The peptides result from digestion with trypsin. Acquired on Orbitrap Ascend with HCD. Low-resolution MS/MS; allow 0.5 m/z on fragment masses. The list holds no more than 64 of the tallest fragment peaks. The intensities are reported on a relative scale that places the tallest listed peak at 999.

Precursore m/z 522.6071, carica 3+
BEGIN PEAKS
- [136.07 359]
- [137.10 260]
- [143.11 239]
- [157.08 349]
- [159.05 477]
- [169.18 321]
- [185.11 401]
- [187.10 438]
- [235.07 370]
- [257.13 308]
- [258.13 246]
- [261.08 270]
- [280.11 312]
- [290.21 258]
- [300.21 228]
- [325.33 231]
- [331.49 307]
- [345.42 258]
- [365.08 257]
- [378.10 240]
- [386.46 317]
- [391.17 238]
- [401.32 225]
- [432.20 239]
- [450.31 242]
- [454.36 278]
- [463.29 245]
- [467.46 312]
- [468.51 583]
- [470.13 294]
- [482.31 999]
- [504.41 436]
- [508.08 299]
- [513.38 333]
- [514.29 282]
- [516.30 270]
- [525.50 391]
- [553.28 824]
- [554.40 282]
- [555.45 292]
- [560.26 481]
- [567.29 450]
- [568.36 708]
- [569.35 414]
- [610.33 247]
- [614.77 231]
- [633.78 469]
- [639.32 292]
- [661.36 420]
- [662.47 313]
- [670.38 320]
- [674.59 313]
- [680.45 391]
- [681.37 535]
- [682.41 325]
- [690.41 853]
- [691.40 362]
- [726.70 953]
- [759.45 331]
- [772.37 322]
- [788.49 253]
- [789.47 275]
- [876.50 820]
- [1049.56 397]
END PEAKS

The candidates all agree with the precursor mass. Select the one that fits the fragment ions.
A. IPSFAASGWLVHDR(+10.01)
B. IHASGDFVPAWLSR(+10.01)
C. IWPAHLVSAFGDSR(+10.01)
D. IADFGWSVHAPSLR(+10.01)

IADFGWSVHAPSLR(+10.01), listed as D. Matching the b and y ions to the spectrum gives 9 for A, 4 for B, 8 for C and 12 for D.

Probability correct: 99%
Annotated peaks:
157.08 → a2
159.05 → W immonium
185.11 → y1 or b2
300.21 → b3
482.31 → y4
504.41 → b5
553.28 → y5
554.40 → y5 isotope
560.26 → y10++
633.78 → y11++
690.41 → y6
726.70 → y13++
789.47 → y7
876.50 → y8